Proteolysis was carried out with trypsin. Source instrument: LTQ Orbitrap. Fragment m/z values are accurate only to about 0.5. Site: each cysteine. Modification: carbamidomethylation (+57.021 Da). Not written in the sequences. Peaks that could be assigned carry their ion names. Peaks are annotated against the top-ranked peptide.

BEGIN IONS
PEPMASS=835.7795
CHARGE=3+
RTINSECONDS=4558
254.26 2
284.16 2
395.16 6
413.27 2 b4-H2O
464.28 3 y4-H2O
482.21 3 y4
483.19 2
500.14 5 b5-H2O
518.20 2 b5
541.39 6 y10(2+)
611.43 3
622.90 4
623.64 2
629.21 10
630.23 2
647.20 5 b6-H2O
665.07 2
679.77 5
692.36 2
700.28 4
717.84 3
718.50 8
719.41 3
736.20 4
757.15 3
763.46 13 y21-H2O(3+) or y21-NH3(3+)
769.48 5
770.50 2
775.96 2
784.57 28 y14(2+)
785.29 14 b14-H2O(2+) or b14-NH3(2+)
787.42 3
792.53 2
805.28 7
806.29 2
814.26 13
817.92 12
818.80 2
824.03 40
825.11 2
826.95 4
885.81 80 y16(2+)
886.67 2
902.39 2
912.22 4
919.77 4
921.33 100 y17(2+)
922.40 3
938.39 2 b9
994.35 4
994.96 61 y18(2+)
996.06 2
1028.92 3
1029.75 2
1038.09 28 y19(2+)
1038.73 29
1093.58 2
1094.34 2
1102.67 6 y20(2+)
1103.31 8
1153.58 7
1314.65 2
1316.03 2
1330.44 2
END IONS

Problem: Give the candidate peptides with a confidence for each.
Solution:
  EATESFASDPILYR[Label:13C(6)]PVAVALDTK[Label:13C(6)] [firm]